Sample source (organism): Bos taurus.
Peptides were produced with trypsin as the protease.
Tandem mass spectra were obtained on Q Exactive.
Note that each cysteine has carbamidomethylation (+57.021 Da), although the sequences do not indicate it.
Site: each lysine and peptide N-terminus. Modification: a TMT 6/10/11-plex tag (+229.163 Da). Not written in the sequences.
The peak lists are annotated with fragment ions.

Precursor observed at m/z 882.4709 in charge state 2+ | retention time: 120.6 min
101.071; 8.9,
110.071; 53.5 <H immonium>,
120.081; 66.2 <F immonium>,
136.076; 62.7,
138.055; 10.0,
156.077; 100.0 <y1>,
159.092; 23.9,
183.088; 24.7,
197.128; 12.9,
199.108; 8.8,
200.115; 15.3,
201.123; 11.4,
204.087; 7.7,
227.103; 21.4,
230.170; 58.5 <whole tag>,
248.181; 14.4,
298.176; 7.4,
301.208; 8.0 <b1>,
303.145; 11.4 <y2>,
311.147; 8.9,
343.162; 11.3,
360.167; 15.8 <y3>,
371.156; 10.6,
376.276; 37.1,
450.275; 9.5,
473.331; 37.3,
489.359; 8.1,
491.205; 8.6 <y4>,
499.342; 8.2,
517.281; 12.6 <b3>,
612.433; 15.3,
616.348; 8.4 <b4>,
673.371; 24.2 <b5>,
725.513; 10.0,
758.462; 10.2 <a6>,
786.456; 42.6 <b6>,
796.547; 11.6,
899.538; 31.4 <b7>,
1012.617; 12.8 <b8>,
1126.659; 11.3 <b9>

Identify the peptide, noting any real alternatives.
ASEVGLLLNFMGFH 99%